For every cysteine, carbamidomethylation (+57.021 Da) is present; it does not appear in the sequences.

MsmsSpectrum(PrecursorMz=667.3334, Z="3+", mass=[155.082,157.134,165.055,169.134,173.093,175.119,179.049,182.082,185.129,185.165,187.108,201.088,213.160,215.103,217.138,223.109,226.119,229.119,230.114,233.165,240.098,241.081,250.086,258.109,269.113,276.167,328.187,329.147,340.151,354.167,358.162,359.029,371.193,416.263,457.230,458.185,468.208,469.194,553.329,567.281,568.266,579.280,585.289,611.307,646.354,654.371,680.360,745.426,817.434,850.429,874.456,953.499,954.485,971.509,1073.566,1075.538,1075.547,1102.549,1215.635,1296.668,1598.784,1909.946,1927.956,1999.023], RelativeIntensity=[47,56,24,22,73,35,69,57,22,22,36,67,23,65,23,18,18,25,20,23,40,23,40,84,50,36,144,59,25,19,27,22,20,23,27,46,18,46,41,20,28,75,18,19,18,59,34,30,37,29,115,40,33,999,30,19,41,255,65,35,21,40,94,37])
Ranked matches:
- AEQEIDVIMPGYTHLQR, confident, 99%
PTMs: none
Molecular formula: C87H138N24O28S
Precursor error: -2.5 ppm
Intensity explained: 67%
Bond coverage: 11 of 16
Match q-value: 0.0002
From protein: argininosuccinate lyase (SMACR_03590, A0A8S9A7M6)
Position in protein: 153-169
Neutral mass: 1998.978 Da
Identified fragments:
175.119 → y1
416.263 → y3
654.371 → y5
817.434 → y6
874.456 → y7
971.509 → y8
1102.549 → y9
1215.635 → y10
201.088 → b2
329.147 → b3
458.185 → b4
953.499 → y8-H2O
954.485 → y8-NH3
173.093 → a2
155.082 → internal-PG
185.165 → internal-VI-CO
187.108 → internal-DV-CO
213.160 → internal-VI
215.103 → internal-DV
229.119 → internal-ID
230.114 → internal-EQ-CO
240.098 → internal-EQ-H2O
258.109 → internal-EQ
328.187 → internal-IDV
340.151 → internal-EID-H2O
358.162 → internal-EID
371.193 → internal-QEI
457.230 → internal-EIDV

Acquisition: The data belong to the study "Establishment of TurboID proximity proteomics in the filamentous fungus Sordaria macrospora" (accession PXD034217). The origin of the sample is Sordaria macrospora. Sample conditions: material: mycelium; medium: Sordaria Westergaard's medium with 50 nM biotin and 40 mg/L arginine; time: 4 days growth; treatment: biotin boost 10 µM, 30 min; extract: biotin affinity purification (Strep-Tactin). Digest: trypsin. The data come from Q Exactive HF. Note that fragments of known charge are reported as if singly charged.